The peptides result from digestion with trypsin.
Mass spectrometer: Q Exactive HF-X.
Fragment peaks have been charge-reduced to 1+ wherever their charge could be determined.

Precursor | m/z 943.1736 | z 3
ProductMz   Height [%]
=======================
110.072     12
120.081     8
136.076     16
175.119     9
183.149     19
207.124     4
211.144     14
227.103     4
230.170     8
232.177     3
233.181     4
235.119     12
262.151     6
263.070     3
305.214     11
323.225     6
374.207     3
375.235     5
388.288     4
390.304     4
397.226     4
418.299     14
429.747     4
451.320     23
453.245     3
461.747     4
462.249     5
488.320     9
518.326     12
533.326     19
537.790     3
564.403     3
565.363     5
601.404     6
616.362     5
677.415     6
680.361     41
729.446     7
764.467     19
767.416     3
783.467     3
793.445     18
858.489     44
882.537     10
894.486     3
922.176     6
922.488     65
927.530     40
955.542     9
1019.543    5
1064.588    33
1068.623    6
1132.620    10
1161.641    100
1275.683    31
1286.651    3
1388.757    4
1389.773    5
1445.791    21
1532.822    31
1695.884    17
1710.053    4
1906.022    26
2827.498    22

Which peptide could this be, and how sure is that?
* (+304.21)-IDM(+15.99)LEPLYSGLNPHYYLLLSR [high, 99%]

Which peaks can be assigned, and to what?
- y1, 175.119
- y2, 262.151
- y3, 375.235
- y4, 488.320
- y5, 601.404
- y6, 764.467
- y7, 927.530
- y8, 1064.588
- y9, 1161.641
- y10, 1275.683
- y11, 1388.757
- y12, 1445.791
- y13, 1532.822
- y14, 1695.884
- y16, 1906.022
- b1, 418.299
- b2, 533.326
- b3, 680.361
- b4, 793.445
- b5, 922.488
- b6, 1019.543
- b7, 1132.620
- b3-64, 616.362
- b4-64, 729.446
- b5-64, 858.489
- b6-64, 955.542
- b7-64, 1068.623
- a1, 390.304
- a5, 894.486
- parent, 2827.498
- PL-28 internal, 183.149
- PH-28 internal, 207.124
- PL internal, 211.144
- EP internal, 227.103
- PH internal, 235.119
- DM(+15.99) internal, 263.070
- PLY internal, 374.207
- LNPH internal, 462.249
- imm. H, 110.072
- imm. Y, 136.076
- whole tag, 305.214
- y11 iso1, 1389.773

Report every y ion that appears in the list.
y1, y2, y3, y4, y5, y6, y7, y8, y9, y10, y11, y12, y13, y14 and y16.

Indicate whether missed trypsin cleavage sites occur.
None.